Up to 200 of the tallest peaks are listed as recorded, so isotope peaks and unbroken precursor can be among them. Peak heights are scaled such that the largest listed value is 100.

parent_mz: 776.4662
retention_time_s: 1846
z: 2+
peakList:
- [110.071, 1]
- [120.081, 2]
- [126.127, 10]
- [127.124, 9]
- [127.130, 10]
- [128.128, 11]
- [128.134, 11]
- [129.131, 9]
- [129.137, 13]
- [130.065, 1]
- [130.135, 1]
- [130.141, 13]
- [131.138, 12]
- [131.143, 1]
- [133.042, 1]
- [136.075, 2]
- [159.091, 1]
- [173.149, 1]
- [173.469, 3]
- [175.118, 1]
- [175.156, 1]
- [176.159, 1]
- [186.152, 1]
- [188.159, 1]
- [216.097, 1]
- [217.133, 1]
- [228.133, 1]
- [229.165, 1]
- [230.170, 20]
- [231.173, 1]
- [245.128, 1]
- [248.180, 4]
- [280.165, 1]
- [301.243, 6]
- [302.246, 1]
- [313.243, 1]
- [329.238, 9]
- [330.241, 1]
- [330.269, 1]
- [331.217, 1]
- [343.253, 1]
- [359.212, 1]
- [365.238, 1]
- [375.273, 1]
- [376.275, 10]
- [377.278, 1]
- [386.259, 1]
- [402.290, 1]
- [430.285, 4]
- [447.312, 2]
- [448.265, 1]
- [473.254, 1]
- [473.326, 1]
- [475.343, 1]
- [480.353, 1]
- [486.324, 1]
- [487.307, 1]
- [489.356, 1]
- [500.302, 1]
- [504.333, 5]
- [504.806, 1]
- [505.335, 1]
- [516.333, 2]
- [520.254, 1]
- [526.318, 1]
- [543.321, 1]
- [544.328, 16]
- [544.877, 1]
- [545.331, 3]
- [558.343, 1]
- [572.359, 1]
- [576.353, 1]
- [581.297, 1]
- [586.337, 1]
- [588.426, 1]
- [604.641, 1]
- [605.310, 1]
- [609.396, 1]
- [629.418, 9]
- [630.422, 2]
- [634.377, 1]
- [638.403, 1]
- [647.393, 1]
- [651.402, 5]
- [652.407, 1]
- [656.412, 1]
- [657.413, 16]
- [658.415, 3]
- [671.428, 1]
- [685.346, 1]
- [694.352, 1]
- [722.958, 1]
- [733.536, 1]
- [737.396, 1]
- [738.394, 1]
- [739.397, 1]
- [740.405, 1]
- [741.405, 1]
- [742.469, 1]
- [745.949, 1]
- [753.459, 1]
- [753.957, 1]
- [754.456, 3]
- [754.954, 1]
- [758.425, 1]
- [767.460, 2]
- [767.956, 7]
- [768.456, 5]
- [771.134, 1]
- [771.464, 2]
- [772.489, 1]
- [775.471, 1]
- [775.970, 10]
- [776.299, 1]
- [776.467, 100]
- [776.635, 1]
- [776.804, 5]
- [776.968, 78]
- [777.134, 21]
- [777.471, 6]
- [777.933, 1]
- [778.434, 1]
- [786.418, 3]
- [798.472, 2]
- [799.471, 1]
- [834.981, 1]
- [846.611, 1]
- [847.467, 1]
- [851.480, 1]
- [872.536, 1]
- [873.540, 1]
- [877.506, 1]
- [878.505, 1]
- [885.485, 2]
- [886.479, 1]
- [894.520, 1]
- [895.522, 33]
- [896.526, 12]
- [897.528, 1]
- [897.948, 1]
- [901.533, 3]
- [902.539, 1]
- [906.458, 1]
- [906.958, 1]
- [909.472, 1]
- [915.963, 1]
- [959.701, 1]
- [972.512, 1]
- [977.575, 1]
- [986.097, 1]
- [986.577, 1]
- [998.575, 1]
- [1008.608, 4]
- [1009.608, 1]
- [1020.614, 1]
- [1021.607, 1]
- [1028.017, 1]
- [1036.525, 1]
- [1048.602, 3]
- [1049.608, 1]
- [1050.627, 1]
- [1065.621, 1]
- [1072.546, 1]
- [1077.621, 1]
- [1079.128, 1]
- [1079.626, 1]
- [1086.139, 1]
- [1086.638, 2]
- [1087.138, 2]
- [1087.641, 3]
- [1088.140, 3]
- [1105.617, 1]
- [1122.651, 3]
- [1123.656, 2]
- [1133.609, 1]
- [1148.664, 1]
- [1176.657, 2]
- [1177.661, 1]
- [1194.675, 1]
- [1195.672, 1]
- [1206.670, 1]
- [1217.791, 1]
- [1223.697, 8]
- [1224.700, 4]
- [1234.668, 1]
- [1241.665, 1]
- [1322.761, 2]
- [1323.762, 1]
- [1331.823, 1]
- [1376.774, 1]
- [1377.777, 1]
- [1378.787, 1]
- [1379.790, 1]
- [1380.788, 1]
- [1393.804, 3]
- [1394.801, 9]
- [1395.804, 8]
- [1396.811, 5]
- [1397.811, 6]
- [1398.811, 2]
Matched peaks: 120.081: F immonium; 126.127: reporter ion; 127.124: reporter ion; 127.130: reporter ion; 128.128: reporter ion; 128.134: reporter ion; 129.131: reporter ion; 129.137: reporter ion; 130.135: reporter ion; 130.141: reporter ion; 131.138: reporter ion; 131.143: reporter ion; 216.097: internal-TN; 217.133: internal-PF-CO; 228.133: internal-NL; 230.170: cleaved tag; 231.173: cleaved tag 13C; 245.128: internal-PF; 301.243: a1+; 302.246: a1+ 13C; 329.238: b1+; 330.241: b1+ 13C; 376.275: y1+; 377.278: y1+ 13C; 402.290: a2+; 430.285: b2+; 448.265: y5++; 486.324: y2-H2O+; 487.307: y2-NH3+; 504.333: y2+; 504.806: y6++; 505.335: y2+ 13C; 516.333: a3+; 520.254: internal-PFFQ; 526.318: b3-H2O+; 544.328: b3+; 545.331: b3+ 13C; 629.418: a4+; 630.422: a4+ 13C; 634.377: y3-NH3+; 651.402: y3+; 652.407: y3+ 13C; 657.413: b4+; 658.415: b4+ 13C; 767.460: p-H2O++; 767.956: p-NH3++; 768.456: p-NH3++ 13C; 776.467: p++; 776.968: p++ 13C; 777.471: p++ 13C2; 798.472: y4+; 799.471: y4+ 13C; 873.540: a6+; 895.522: y5+; 896.526: y5+ 13C; 897.528: y5+ 13C2; 901.533: b6+; 902.539: b6+ 13C; 1008.608: y6+; 1009.608: y6+ 13C; 1048.602: b7+; 1049.608: b7+ 13C; 1105.617: y7-NH3+; 1122.651: y7+; 1123.656: y7+ 13C; 1148.664: a8+; 1176.657: b8+; 1177.661: b8+ 13C; 1206.670: y8-NH3+; 1223.697: y8+; 1224.700: y8+ 13C
Top candidate: (tmt)-VTNLPFFQK(tmt) (prob. 0.99)
Chemical formula: C69[13C]8H120N14[15N]2O17
Matched intensity: 75%
Bond coverage: 8 of 8
Protein match: Carboxylic ester hydrolase (CTHT_0020750, G0S3E7)
Residues: 111-119
Organism: Chaetomium thermophilum

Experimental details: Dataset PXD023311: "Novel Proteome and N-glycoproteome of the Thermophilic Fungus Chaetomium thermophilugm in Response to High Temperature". In terms of species, the sample is from Thermochaetoides thermophila. Experimental condition: strain: CGMCC 3.17990; material: mycelium; medium: CCM medium; time: 3 days growth; temperature: 30, 50 and 55 °C mixed in one TMT set; fraction: 18. Enzyme used for proteolysis: trypsin. The fragmentation method was HCD, and the measurements were made on Q Exactive Plus.